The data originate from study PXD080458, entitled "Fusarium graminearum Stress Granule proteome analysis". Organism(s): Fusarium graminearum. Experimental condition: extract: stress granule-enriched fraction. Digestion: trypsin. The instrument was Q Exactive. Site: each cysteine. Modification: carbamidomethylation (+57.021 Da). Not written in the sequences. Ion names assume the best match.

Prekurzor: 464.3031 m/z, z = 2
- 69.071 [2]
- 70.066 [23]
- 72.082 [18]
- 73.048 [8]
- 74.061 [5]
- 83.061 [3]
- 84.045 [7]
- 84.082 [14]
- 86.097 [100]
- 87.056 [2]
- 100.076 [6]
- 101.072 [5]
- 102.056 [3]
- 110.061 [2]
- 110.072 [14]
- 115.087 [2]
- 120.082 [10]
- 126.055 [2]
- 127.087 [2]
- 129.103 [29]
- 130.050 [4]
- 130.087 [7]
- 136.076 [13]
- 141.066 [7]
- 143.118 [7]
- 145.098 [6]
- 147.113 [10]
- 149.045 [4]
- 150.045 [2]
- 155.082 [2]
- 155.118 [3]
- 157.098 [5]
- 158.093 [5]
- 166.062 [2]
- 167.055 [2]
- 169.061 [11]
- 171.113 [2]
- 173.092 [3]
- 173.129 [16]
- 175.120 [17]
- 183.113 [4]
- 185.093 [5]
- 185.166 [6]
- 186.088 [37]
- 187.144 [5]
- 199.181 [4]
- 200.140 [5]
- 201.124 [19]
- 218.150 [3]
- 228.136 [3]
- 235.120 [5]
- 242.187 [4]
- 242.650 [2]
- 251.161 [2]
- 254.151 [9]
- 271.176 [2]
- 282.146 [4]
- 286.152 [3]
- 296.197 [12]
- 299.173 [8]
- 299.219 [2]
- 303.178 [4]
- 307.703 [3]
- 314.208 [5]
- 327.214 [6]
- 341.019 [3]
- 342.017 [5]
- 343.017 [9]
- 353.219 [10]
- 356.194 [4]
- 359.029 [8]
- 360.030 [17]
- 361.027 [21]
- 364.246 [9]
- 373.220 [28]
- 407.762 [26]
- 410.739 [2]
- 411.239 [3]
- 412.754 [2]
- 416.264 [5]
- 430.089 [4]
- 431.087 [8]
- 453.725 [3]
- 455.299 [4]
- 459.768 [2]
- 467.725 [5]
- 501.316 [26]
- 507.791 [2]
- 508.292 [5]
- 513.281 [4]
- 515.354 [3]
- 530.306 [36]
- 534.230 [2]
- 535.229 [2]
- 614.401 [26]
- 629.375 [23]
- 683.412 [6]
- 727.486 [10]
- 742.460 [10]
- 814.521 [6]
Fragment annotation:
  175.120 y1
  373.220 y3
  501.316 y4
  251.161 y4++
  614.401 y5
  307.703 y5++
  727.486 y6
  364.246 y6++
  814.521 y7
  407.762 y7++
  201.124 b2
  314.208 b3
  158.093 y1-NH3
  356.194 y3-NH3
  242.650 y4-NH3++
  183.113 b2-H2O
  296.197 b3-H2O
  173.129 a2
  455.299 precursor-H2O++
  70.066 immonium P
  74.061 immonium T
  84.082 immonium K-NH3
  86.097 immonium L/I
Candidate sequences:
- LSLLKPTR [confident, 99%]
Mods: none | Molecular formula: C42H78N12O11
Likely also present: ANLVNLQR, charge 2, m/z 464.27; its peaks: b2 186.088, b3 299.173, y2 303.178, y3 416.264, y4 530.306, y5 629.375, y6 742.460